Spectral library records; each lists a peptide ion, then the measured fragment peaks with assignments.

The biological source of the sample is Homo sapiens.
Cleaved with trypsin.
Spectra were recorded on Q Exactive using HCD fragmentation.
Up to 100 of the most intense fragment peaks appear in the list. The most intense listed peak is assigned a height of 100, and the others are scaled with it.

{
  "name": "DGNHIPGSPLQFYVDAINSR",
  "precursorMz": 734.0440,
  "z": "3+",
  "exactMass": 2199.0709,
  "mz_values": [155.083,173.094,173.129,175.121,183.151,200.106,201.125,203.128,211.146,212.104,216.101,221.134,223.112,230.117,231.114,251.106,283.144,288.207,301.154,305.185,339.207,345.148,346.215,359.171,364.159,372.180,376.197,403.207,424.166,429.216,430.211,438.210,445.280,448.183,466.206,486.263,489.283,534.264,537.250,545.247,559.269,560.324,592.357,628.394,629.307,675.351,676.343,699.427,705.420,725.396,725.889,726.370,727.382,728.383,742.374,760.350,761.475,774.422,776.398,778.367,780.383,787.417,792.474,793.460,807.440,814.464,815.453,819.931,858.452,872.489,875.445,889.528,890.517,891.481,901.504,905.562,906.543,912.464,937.490,938.479,988.504,989.481,1002.609,1003.582,1008.505,1020.572,1022.545,1056.512,1057.519,1084.553,1103.639,1104.604,1116.531,1167.657,1168.634,1212.582,1213.620,1214.578,1217.691,1268.656],
  "intensity_values": [33.33,13.83,14.49,16.95,21.30,31.81,19.90,14.04,16.31,16.46,39.04,28.43,15.35,22.30,13.76,26.86,36.17,23.92,30.44,22.96,14.41,18.16,42.70,21.17,17.45,13.83,22.64,15.02,19.76,19.69,19.69,22.99,28.07,29.59,15.96,16.63,14.01,14.36,50.93,15.42,15.34,46.93,37.95,19.88,15.93,73.94,34.11,15.54,21.65,14.86,19.61,16.51,15.88,24.73,20.96,27.63,42.00,56.04,13.84,30.11,16.24,15.93,70.49,30.26,23.59,16.85,22.86,17.54,14.50,33.28,21.53,85.55,45.87,16.67,29.15,51.86,22.19,14.81,69.71,35.84,21.31,20.34,42.98,24.68,21.65,100.00,17.21,15.02,35.04,58.05,16.77,17.92,19.13,71.67,45.64,24.52,32.46,26.65,13.80,22.21],
  "annotation": ["","","","y1","","","","","","","","","","","","","","","","","int. PLQ","","","y3-NH3","","","y3","","b4","","","b9++","","","","","y4","y9-NH3++","b5","","","y5","","","","y6","","","","","","","","","","b8-H2O","","y7","","b8","","","","","","","","","","","","","","","","","","","y8","","b10","","","","","","","","","y9","","","","","","","","","",""]
}
Reliability: near certain, 99%

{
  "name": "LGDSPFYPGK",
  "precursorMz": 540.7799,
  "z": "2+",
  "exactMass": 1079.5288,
  "mz_values": [84.045,84.082,86.097,87.057,88.040,101.072,102.056,104.054,110.073,115.051,120.063,120.082,127.088,129.067,129.104,130.087,133.044,136.078,141.104,143.120,147.115,155.084,157.062,171.078,171.114,173.094,173.130,175.121,185.060,185.094,186.126,197.130,201.088,201.125,202.086,204.136,211.147,215.143,217.135,218.152,219.080,221.132,226.121,235.112,243.140,245.132,260.094,261.159,262.153,270.148,271.145,286.143,294.186,301.066,301.191,333.193,354.696,399.192,408.192,409.209,446.268,464.258,479.234,497.254,531.289,531.767,568.315,577.318,592.307,593.320,608.268,636.334,637.328,667.311,678.362,679.380,683.352,691.343,698.383,708.376,709.370,717.374,721.343,723.384,739.387,765.393,766.384,781.375,782.396,792.440,795.408,820.407,831.388,846.420,878.482,879.487,880.474,910.433,967.455,968.476],
  "intensity_values": [7.44,15.92,100.00,6.41,5.41,5.30,11.15,8.47,13.95,2.49,2.37,33.28,2.66,3.60,30.25,8.80,4.11,11.74,2.58,22.83,20.08,3.02,4.66,4.79,17.60,4.56,30.00,8.70,2.74,2.24,2.35,3.59,3.07,13.23,15.39,6.71,2.41,3.53,4.18,2.39,2.78,4.57,2.81,7.20,2.80,5.67,2.61,3.39,3.42,6.52,2.86,4.38,8.47,2.29,35.91,4.25,2.88,2.26,3.66,4.79,4.24,6.63,3.83,2.62,2.63,2.32,2.41,3.74,4.21,2.94,3.09,4.56,2.72,3.05,2.96,2.40,10.31,2.24,3.72,12.15,4.76,5.65,3.39,2.34,3.28,5.30,3.08,3.59,3.58,2.33,5.29,4.46,2.20,5.67,7.43,16.50,5.40,7.12,8.85,3.45],
  "annotation": ["","immonium K-NH3","immonium L/I","","immonium D","","","","","","","immonium F","int. PG-CO","","y1-H2O","y1-NH3","","immonium Y","","a2","y1","int. PG","","","b2","","","","","int. SP","y2-H2O","","","","","y2","","","int. PF-CO","","","","","","","int. PF","","","","","","b3","","","y3","","y6++","","","","","y4","","","","precursor-H2O++","","","","","","","","","","","","y6-NH3","","y6","","","","","","","","","","","y7","","","","","","","y8","y9",""]
}
Reliability: near certain, 99%